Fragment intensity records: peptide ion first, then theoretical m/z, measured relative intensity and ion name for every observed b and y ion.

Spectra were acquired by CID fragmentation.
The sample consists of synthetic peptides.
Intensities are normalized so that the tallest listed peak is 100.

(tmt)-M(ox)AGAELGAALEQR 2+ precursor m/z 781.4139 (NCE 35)
m/z 303.178: 85 = y2
m/z 344.193: 2 = y6 2+
m/z 372.704: 1 = y7 2+
m/z 377.206: 24 = b1
m/z 432.220: 13 = y3
m/z 448.243: 13 = b2
m/z 493.767: 2 = y9 2+
m/z 505.264: 11 = b3
m/z 529.285: 4 = y10 2+
m/z 545.304: 15 = y4
m/z 557.796: 2 = y11 2+
m/z 576.301: 15 = b4
m/z 593.315: 7 = y12 2+
m/z 616.341: 31 = y5
m/z 687.378: 18 = y6
m/z 705.344: 52 = b5
m/z 744.400: 59 = y7
m/z 818.428: 22 = b6
m/z 857.484: 100 = y8
m/z 875.449: 15 = b7
m/z 946.487: 24 = b8
m/z 986.527: 25 = y9
m/z 1017.524: 28 = b9
m/z 1057.564: 27 = y10
m/z 1114.585: 53 = y11
m/z 1130.608: 20 = b10
m/z 1185.622: 57 = y12
m/z 1259.650: 78 = b11
m/z 1387.709: 20 = b12

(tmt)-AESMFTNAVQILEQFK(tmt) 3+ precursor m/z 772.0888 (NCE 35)
m/z 262.176: 5 = y2 2+
m/z 376.276: 100 = y1
m/z 447.268: 5 = y5 2+
m/z 503.810: 2 = y6 2+
m/z 523.344: 79 = y2
m/z 567.840: 10 = y7 2+
m/z 617.374: 5 = y8 2+
m/z 648.322: 7 = b4
m/z 651.403: 48 = y3
m/z 652.892: 17 = y9 2+
m/z 709.914: 7 = y10 2+
m/z 760.438: 7 = y11 2+
m/z 780.445: 31 = y4
m/z 795.391: 5 = b5
m/z 893.529: 26 = y5
m/z 896.439: 21 = b6
m/z 1006.613: 7 = y6
m/z 1007.529: 5 = y15 2+
m/z 1010.481: 5 = b7
m/z 1081.519: 12 = b8
m/z 1134.672: 7 = y7
m/z 1180.587: 24 = b9
m/z 1308.646: 12 = b10
m/z 1421.730: 10 = b11
m/z 1534.814: 2 = b12

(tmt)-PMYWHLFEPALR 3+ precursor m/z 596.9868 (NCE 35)
m/z 175.119: 1 = y1
m/z 456.293: 32 = y4
m/z 472.736: 100 = b5 2+
m/z 491.777: 11 = y8 2+
m/z 529.278: 46 = b6 2+
m/z 585.336: 16 = y5
m/z 602.812: 5 = b7 2+
m/z 621.327: 13 = b3
m/z 666.348: 1 = y10 2+
m/z 667.334: 28 = b8 2+
m/z 715.860: 3 = b9 2+
m/z 732.404: 79 = y6
m/z 751.379: 6 = b10 2+
m/z 807.406: 34 = b4
m/z 845.488: 45 = y7
m/z 944.465: 7 = b5
m/z 982.547: 4 = y8

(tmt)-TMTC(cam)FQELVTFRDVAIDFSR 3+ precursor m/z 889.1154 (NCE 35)
m/z 331.218: 3 = b1
m/z 409.219: 24 = y3
m/z 462.258: 3 = b2
m/z 524.246: 3 = y4
m/z 539.786: 1 = y9 2+
m/z 563.306: 3 = b3
m/z 637.330: 3 = y5
m/z 663.844: 2 = y11 2+
m/z 708.367: 5 = y6
m/z 713.378: 2 = y12 2+
m/z 723.337: 9 = b4
m/z 769.920: 11 = y13 2+
m/z 807.436: 14 = y7
m/z 834.441: 6 = y14 2+
m/z 870.405: 17 = b5
m/z 872.442: 8 = b12 2+
m/z 898.471: 1 = y15 2+
m/z 922.463: 7 = y8
m/z 929.955: 24 = b13 2+
m/z 972.005: 3 = y16 2+
m/z 979.489: 7 = b14 2+
m/z 998.464: 8 = b6
m/z 1015.008: 9 = b15 2+
m/z 1052.020: 4 = y17 2+
m/z 1071.550: 11 = b16 2+
m/z 1078.564: 2 = y9
m/z 1102.544: 6 = y18 2+
m/z 1127.506: 11 = b7
m/z 1129.063: 100 = b17 2+
m/z 1168.064: 10 = y19 2+
m/z 1202.598: 4 = b18 2+
m/z 1240.590: 4 = b8
m/z 1246.114: 8 = b19 2+
m/z 1339.659: 4 = b9

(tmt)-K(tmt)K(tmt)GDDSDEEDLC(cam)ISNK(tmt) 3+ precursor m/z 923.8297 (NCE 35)
m/z 376.276: 15 = y1
m/z 472.847: 2 = b2 2+
m/z 490.319: 7 = y2
m/z 501.357: 2 = b3 2+
m/z 558.871: 65 = b4 2+
m/z 577.351: 28 = y3
m/z 587.428: 4 = b1
m/z 604.313: 2 = y8 2+
m/z 616.384: 100 = b5 2+
m/z 659.900: 5 = b6 2+
m/z 668.834: 7 = y9 2+
m/z 690.435: 13 = y4
m/z 717.414: 97 = b7 2+
m/z 769.864: 1 = y11 2+
m/z 781.935: 13 = b8 2+
m/z 827.377: 3 = y12 2+
m/z 846.456: 21 = b9 2+
m/z 850.465: 26 = y5
m/z 884.891: 4 = y13 2+
m/z 903.970: 69 = b10 2+
m/z 944.686: 1 = b2
m/z 960.512: 24 = b11 2+
m/z 963.549: 53 = y6
m/z 1040.527: 12 = b12 2+
m/z 1078.576: 14 = y7
m/z 1092.031: 2 = y15 2+
m/z 1097.069: 19 = b13 2+
m/z 1116.734: 4 = b4
m/z 1140.585: 8 = b14 2+
m/z 1197.607: 11 = b15 2+
m/z 1207.619: 8 = y8
m/z 1231.761: 3 = b5
m/z 1318.793: 4 = b6
m/z 1336.662: 29 = y9
m/z 1433.820: 3 = b7
m/z 1451.689: 1 = y10
m/z 1538.721: 30 = y11
m/z 1653.748: 19 = y12
m/z 1691.906: 6 = b9
m/z 1806.932: 2 = b10
m/z 1825.796: 2 = y14
m/z 1920.016: 2 = b11

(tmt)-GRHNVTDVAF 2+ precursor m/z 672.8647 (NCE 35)
m/z 397.235: 4 = b5 2+
m/z 443.293: 2 = b2
m/z 447.759: 4 = b6 2+
m/z 505.272: 100 = b7 2+
m/z 554.807: 30 = b8 2+
m/z 580.352: 1 = b3
m/z 590.325: 38 = b9 2+
m/z 651.335: 11 = y6
m/z 793.463: 1 = b5
m/z 902.437: 1 = y8
m/z 1009.538: 2 = b7

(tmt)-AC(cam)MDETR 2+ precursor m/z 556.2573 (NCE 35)
m/z 175.119: 6 = y1
m/z 276.167: 76 = y2
m/z 301.207: 4 = b1
m/z 405.209: 1 = y3
m/z 461.238: 3 = b2
m/z 520.236: 1 = y4
m/z 651.277: 2 = y5
m/z 707.305: 16 = b4
m/z 811.307: 6 = y6
m/z 836.348: 100 = b5
m/z 937.396: 13 = b6

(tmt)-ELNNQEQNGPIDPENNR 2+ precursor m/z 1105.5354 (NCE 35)
m/z 359.213: 2 = b1
m/z 403.205: 5 = y3
m/z 472.297: 2 = b2
m/z 477.736: 1 = y8 2+
m/z 586.340: 1 = b3
m/z 629.300: 100 = y5
m/z 700.383: 4 = b4
m/z 744.327: 3 = y6
m/z 828.441: 3 = b5
m/z 954.464: 2 = y8
m/z 957.484: 8 = b6
m/z 1011.485: 5 = y9
m/z 1085.542: 4 = b7
m/z 1125.528: 2 = y10
m/z 1199.585: 7 = b8
m/z 1253.587: 2 = y11
m/z 1256.607: 4 = b9
m/z 1466.744: 6 = b11
m/z 1581.771: 85 = b12
m/z 1624.731: 1 = y14
m/z 1738.774: 1 = y15
m/z 1807.866: 1 = b14
m/z 1851.858: 1 = y16